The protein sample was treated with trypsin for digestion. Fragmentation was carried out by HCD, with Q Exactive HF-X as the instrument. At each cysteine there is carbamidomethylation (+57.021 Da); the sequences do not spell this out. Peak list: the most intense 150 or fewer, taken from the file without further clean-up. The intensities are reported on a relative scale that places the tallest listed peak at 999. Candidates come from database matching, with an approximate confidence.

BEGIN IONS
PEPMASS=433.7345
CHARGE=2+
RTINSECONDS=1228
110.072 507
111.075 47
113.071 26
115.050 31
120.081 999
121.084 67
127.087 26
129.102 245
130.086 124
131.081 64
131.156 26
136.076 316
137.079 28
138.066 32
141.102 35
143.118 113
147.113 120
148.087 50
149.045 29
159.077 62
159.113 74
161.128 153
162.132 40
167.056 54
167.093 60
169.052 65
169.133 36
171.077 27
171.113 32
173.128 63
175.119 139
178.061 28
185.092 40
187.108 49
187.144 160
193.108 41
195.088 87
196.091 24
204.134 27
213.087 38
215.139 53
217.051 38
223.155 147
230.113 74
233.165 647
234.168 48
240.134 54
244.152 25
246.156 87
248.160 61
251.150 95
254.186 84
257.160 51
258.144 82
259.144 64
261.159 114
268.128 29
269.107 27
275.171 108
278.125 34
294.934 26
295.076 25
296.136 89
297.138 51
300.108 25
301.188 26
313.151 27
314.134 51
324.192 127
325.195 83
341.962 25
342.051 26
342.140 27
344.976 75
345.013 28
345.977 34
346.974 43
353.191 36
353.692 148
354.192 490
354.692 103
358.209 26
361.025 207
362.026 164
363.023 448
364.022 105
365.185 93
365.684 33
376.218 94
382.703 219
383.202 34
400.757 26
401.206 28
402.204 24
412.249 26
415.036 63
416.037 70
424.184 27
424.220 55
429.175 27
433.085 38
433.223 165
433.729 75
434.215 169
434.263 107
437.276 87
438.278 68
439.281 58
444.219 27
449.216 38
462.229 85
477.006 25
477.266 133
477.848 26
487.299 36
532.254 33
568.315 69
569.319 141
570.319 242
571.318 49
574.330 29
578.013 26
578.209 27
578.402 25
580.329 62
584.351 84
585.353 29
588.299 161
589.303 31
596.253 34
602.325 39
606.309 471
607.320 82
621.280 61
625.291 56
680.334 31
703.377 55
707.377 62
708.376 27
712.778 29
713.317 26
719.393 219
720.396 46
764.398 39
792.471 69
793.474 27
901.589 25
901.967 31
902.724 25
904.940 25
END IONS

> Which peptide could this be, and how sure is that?
FLETTQK (99%)

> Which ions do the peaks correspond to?
120.081 imm. F, 121.084 imm. F M+1, 129.102 y1-H2O, 130.086 y1-NH3, 147.113 y1, 233.165 a2, 234.168 a2 M+1, 257.160 y2-H2O, 258.144 y2-NH3, 261.159 b2, 275.171 y2, 358.209 y3-H2O, 376.218 y3, 477.266 y4, 588.299 y5-H2O, 589.303 y5-H2O M+1, 606.309 y5, 719.393 y6, 720.396 y6 M+1